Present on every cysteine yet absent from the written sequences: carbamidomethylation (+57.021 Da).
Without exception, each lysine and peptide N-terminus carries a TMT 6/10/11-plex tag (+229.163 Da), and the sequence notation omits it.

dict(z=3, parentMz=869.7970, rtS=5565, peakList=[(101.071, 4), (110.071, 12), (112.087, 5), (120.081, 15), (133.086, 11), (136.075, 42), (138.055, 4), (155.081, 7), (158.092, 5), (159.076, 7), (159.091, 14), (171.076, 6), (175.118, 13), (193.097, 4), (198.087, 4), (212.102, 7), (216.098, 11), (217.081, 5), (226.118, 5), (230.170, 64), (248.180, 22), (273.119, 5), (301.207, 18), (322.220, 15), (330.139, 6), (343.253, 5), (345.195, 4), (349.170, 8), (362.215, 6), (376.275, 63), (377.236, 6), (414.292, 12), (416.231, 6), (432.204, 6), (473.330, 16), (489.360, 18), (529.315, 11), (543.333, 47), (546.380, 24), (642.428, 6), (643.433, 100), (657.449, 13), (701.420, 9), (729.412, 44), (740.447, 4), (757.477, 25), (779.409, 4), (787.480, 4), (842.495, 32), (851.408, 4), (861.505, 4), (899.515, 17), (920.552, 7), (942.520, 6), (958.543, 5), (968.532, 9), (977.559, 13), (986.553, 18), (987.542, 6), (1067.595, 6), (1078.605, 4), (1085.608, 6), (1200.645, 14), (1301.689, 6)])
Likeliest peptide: ALEWLGSIDTGGNSGYNPGLK
Confidence: 99%
Other contenders: -
Calculated mass: 2606.3746 Da
Precursor error: -2.1 ppm
Explained intensity: 70%
Cleavages seen: 13 of 20
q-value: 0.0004
From protein: Ig heavy chain variable region (A0A6B9SCC1)
Position in protein: 44-64
Organism: Bos taurus
Measured neutral mass: 2606.369 Da
Labelled peaks: 643.433: y4; 230.170: cleaved tag; 376.275: y1; 543.333: b3; 729.412: b4; 136.075: Imm-Y; 842.495: b5; 757.477: y5; 546.380: y3; 489.360: y2; 986.553: b7; 301.207: b1; 899.515: b6; 322.220: y4^2; 159.091: Imm-W; 977.559: y7; 414.292: b2; 216.098: int(TGG); 968.532: b7-H2O; 701.420: a4; 159.076: int(TG); 155.081: int(PG); 212.102: int(NP); 330.139: int(TGGN); 217.081: int(DT); 740.447: y5-NH3; 198.087: int(TGG-H2O)

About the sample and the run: The origin of the sample is Bos taurus. Sample conditions: strain: Holstein; material: blood plasma. Protease used: trypsin. What were the spectra measured on? Q Exactive Plus.